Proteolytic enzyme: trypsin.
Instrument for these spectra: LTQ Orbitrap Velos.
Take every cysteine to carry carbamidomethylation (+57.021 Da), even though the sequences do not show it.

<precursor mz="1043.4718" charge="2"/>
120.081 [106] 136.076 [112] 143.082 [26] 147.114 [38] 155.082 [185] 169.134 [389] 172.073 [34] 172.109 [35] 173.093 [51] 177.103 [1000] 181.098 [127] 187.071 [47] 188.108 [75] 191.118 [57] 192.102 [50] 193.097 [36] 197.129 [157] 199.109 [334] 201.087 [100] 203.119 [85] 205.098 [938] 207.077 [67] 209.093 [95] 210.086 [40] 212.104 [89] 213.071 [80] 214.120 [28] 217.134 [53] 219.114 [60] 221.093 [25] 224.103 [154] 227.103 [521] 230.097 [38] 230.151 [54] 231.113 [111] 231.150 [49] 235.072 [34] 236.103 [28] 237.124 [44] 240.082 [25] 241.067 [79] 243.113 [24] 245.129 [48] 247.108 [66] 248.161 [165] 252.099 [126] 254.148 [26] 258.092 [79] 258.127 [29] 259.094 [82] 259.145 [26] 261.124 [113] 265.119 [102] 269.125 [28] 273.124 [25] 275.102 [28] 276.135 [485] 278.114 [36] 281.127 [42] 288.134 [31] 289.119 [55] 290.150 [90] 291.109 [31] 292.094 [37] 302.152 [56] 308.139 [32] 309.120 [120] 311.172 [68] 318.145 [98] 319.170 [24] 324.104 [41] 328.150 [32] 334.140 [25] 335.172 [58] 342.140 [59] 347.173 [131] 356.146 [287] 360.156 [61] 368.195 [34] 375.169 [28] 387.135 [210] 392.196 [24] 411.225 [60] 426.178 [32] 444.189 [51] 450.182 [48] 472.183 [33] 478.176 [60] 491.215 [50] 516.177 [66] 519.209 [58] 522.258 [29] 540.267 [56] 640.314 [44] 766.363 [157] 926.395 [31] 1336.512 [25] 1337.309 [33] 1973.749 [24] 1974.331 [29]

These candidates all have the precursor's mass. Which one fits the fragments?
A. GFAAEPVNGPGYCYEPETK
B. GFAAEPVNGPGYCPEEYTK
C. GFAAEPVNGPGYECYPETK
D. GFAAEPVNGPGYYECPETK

B: GFAAEPVNGPGYCPEEYTK.

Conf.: almost certain, 99%
Ion assignments: {"120.081": "imm F", "136.076": "imm Y", "147.114": "y(1)", "177.103": "a(2)", "205.098": "b(2)", "212.104": "int GPG", "230.151": "y(2)-H2O", "248.161": "y(2)", "258.127": "b(3)-H2O", "269.125": "int NGP", "276.135": "b(3)", "290.150": "int FAA", "311.172": "int PVN", "318.145": "int PGY", "347.173": "b(4)", "356.146": "int PEE", "368.195": "int PVNG", "375.169": "int GPGY", "387.135": "int CPE", "411.225": "y(3)", "478.176": "int PGYC", "516.177": "int CPEE", "519.209": "int PEEY", "522.258": "y(4)-H2O", "540.267": "y(4)", "766.363": "y(6)", "926.395": "y(7)"}